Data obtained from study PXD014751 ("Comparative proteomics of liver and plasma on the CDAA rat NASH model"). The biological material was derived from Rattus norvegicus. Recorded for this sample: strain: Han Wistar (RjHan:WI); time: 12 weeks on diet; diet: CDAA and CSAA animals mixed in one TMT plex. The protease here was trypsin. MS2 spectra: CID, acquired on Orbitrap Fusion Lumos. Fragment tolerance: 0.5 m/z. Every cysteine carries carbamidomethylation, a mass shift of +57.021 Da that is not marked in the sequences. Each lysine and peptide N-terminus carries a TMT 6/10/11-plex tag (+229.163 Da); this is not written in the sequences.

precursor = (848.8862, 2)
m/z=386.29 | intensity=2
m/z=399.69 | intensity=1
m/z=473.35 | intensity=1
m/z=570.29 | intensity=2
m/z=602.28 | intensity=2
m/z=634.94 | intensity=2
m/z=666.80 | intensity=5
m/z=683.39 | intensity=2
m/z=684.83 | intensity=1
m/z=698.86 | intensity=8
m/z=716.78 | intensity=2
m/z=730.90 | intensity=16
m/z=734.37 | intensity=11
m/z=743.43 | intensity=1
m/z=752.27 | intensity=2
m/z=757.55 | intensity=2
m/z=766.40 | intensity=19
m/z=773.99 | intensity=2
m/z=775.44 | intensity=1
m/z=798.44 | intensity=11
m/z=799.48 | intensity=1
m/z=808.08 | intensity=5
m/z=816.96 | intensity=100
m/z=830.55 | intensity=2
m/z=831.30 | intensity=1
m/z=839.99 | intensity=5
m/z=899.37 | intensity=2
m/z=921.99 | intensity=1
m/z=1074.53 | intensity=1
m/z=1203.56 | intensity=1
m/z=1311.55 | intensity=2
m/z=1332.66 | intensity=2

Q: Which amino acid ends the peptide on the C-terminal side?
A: Phenylalanine (F)

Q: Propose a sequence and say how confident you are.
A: RPAEDM[+15.9949]EEEQAF
ID confidence: 0.99

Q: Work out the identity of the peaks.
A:
386.29 → b1
602.28 → b8²⁺
666.80 → b9²⁺
683.39 → b4
730.90 → b10²⁺
734.37 → y6-H2O
752.27 → y6
766.40 → b11²⁺
798.44 → b5
799.48 → b5 iso1
839.99 → precursor-H2O²⁺
1074.53 → b7
1203.56 → b8
1311.55 → y11

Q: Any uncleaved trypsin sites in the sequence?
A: Missed sites: 0.

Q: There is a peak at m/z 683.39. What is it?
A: The ion b4 gives the peak at m/z 683.39; it corresponds to the first 4 residues (RPAE), charge 1+.

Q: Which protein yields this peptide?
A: Heterogeneous nuclear ribonucleoprotein K (Hnrnpk, P61980), residues 22 to 33 (not unique: other genes encoding it, 3).

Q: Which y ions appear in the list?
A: y6 and y11.